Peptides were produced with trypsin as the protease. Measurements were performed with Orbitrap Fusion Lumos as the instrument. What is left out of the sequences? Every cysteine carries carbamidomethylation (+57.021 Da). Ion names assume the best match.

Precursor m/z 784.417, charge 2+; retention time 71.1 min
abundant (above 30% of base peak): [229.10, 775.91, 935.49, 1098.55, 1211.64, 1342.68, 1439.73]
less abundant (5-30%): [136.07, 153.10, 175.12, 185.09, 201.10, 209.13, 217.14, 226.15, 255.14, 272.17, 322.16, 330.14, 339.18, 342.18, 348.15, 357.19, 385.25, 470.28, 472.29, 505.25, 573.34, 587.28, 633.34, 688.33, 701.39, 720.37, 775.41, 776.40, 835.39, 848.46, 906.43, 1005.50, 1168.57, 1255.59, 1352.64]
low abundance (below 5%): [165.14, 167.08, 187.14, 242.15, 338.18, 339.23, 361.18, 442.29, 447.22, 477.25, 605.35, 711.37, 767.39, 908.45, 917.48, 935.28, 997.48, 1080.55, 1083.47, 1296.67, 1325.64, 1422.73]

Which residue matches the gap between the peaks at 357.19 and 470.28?
The separation is 113.09, consistent with leucine or isoleucine (L/I) at residue mass 113.08.

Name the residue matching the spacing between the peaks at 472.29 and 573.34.
They sit 101.05 apart, and that matches threonine (T) (residue mass 101.05).

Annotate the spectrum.
136.07 is imm(Y), 175.12 is y1, 201.10 is PM-CO internal, 209.13 is b2-NH3, 226.15 is b2, 229.10 is PM internal, 255.14 is y2-NH3, 272.17 is y2, 339.18 is b3-H2O, 342.18 is PML internal, 357.19 is b3, 385.25 is y3, 442.29 is a4, 470.28 is b4, 472.29 is y4, 505.25 is PMLY internal, 573.34 is y5, 605.35 is a5, 633.34 is b5, 701.39 is y6, 711.37 is y12-H2O²⁺, 720.37 is b6, 775.41 is p-H2O²⁺, 775.91 is p-NH3²⁺, 848.46 is y7, 917.48 is y8-H2O, 935.49 is y8, 1080.55 is y9-H2O, 1098.55 is y9, 1211.64 is y10, 1296.67 is b11, 1325.64 is y11-NH3, 1342.68 is y11, 1439.73 is y12

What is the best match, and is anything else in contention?
KPMLYSFQTSLPR
Assignment confidence: 99%

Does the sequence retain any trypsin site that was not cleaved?
No missed sites.